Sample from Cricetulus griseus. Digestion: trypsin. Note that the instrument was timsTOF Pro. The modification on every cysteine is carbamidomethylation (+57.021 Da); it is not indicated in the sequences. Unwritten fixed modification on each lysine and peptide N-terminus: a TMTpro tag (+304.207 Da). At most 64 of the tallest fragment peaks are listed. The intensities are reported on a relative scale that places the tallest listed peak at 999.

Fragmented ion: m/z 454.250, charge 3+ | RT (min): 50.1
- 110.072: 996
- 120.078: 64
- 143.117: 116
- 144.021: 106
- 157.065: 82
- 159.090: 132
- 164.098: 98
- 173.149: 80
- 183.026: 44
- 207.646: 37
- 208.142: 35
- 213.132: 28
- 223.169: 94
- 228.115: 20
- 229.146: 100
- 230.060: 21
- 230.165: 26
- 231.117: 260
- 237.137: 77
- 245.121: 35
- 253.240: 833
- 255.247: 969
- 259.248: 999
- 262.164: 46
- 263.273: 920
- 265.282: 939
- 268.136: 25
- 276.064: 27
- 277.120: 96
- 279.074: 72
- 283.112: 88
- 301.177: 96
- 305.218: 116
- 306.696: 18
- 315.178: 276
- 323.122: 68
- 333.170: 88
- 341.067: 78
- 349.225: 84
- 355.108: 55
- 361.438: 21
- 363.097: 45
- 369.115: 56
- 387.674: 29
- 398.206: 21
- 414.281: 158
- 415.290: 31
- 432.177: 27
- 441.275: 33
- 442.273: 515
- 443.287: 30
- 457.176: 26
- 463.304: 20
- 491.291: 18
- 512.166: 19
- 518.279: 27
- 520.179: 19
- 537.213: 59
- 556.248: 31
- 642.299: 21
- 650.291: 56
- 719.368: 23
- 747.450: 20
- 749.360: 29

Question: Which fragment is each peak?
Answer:
537.213: y4
650.291: y5 +I
749.360: y6 +V
442.273: b1 +H
306.696: b3²⁺ +VA
245.121: y2-NH3
520.179: y4-NH3
414.281: a1
110.072: imm(H)

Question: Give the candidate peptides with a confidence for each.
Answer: HVAVICDSR (fairly confident, 95%)

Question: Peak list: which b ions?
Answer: b1 and b3.

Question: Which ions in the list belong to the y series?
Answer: y4, y5 and y6.

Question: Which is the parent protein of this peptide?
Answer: DNA-binding protein SMUBP-2 (Ighmbp2, G3IEZ7), residues 606 to 614.